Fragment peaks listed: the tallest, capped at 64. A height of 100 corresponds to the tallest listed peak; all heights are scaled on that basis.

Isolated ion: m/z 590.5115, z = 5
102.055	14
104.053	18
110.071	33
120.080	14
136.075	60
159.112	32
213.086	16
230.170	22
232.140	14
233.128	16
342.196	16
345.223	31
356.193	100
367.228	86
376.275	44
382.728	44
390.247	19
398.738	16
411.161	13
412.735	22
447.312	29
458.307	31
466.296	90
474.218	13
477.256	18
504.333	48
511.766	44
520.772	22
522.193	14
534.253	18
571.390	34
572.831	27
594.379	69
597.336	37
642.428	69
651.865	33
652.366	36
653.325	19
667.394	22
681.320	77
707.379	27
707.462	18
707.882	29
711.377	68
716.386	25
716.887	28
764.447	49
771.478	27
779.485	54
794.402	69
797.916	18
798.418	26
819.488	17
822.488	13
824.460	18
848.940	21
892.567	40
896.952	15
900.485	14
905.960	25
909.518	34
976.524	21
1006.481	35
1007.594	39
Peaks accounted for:
y2: 232.140
y3: 345.223
y4: 458.307
y5: 571.390
y6: 642.428
y7: 779.485
y7^2+: 390.247
y8: 892.567
y9: 1007.594
y10^2+: 572.831
y12^2+: 651.865
y13^2+: 716.386
y14^2+: 797.916
b1: 367.228
b2: 466.296
b3: 597.336
b4: 711.377
b4^2+: 356.193
b5: 824.460
b5^2+: 412.735
b6^2+: 477.256
b7^2+: 520.772
y13-H2O^2+: 707.379
y16-NH3^2+: 896.952
b7-H2O^2+: 511.766
internal-GTHD: 411.161
E immonium: 102.055
M immonium: 104.053
H immonium: 110.071
Y immonium: 136.075
intact tag: 230.170
y12^2+ isotope: 652.366
y13-H2O^2+ isotope: 707.882
y13^2+ isotope: 716.887
y14^2+ isotope: 798.418
What it could be:
1. (tmt)-HVMNLESVNTYEGTHDIHALILGR | 99%
Monoisotopic mass: 2947.5177 Da
Error: +1.2 ppm
Bond coverage: 19 of 23
Protein: Glutaryl-CoA dehydrogenase, mitochondrial (GCDH, A0ABI8ART4)
Position in protein: 403-426
Organism: Felis catus
Precursor neutral mass: 2947.521 Da
Residues whose order the peaks leave open: V8-T10, G13-T14, G23-R24

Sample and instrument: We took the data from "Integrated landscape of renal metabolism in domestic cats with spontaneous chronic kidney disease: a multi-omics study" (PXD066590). Organism(s): Felis catus. Conditions of this sample: material: kidney cortex. For digestion, trypsin was used. Source instrument: Orbitrap Fusion Lumos.